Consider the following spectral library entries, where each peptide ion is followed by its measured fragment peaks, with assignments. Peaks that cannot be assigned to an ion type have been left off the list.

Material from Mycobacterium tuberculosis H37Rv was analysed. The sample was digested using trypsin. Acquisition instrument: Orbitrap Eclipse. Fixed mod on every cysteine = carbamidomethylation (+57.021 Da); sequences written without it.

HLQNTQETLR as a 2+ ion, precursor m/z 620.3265
<pre>
* mz 110.071; RelativeIntensity 38; ion H immonium
* mz 175.119; RelativeIntensity 8; ion y1
* mz 223.155; RelativeIntensity 53; ion a2
* mz 242.148; RelativeIntensity 4; ion int(LQ)
* mz 251.150; RelativeIntensity 65; ion b2
* mz 361.199; RelativeIntensity 14; ion b3-H2O
* mz 389.252; RelativeIntensity 6; ion y3
* mz 611.321; RelativeIntensity 10; ion prec-H2O++
* mz 611.814; RelativeIntensity 12; ion prec-NH3++
* mz 747.395; RelativeIntensity 8; ion y6
* mz 851.399; RelativeIntensity 5; ion b7
* mz 861.443; RelativeIntensity 35; ion y7
* mz 971.491; RelativeIntensity 11; ion y8-H2O
* mz 972.479; RelativeIntensity 16; ion y8-NH3
* mz 989.502; RelativeIntensity 100; ion y8
* mz 1102.583; RelativeIntensity 44; ion y9
</pre>
Certainty: 99%

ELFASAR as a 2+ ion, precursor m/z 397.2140
<pre>
* mz 112.087; RelativeIntensity 11; ion R-NH3 immonium
* mz 120.081; RelativeIntensity 79; ion F immonium
* mz 157.109; RelativeIntensity 6; ion y1-H2O
* mz 158.093; RelativeIntensity 15; ion y1-NH3
* mz 175.119; RelativeIntensity 100; ion y1
* mz 215.140; RelativeIntensity 40; ion a2
* mz 229.130; RelativeIntensity 7; ion y2-NH3
* mz 246.156; RelativeIntensity 7; ion y2
* mz 316.162; RelativeIntensity 7; ion y3-NH3
* mz 333.189; RelativeIntensity 33; ion y3
* mz 386.216; RelativeIntensity 7; ion y4-H2O
* mz 404.226; RelativeIntensity 58; ion y4
* mz 551.295; RelativeIntensity 46; ion y5
</pre>
Certainty: 99%